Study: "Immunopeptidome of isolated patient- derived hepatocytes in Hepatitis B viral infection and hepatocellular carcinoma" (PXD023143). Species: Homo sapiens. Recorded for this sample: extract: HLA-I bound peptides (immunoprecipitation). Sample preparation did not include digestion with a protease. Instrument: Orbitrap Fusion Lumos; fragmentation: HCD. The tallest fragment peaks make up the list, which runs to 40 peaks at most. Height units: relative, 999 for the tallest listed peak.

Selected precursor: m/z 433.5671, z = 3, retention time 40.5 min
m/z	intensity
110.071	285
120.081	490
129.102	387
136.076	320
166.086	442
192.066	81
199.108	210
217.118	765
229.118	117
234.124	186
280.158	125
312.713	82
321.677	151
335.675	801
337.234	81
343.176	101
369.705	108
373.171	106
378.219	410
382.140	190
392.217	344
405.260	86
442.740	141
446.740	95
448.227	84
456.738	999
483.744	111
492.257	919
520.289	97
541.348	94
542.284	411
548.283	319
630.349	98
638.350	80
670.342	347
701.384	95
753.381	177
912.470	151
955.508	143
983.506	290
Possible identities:
1. FRTHQIEAVPT | 99%
PTMs: none
Elemental formula: C58H91N17O17
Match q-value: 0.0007
Source protein: Sterol carrier protein 2 (SCP2, P22307)
Location: 414-424
Taxon: Homo sapiens
Annotated peaks:
m/z 217.12: y2 +PT
m/z 542.28: b4
m/z 670.34: b5 +Q
m/z 335.68: b5++
m/z 392.22: b6++ +I
m/z 912.47: b7 +E
m/z 456.74: b7++
m/z 983.51: b8 +A
m/z 492.26: b8++
m/z 199.11: y2-H2O
m/z 448.23: b7-NH3++
m/z 483.74: b8-NH3++
m/z 955.51: a8
m/z 110.07: immonium H
m/z 120.08: immonium F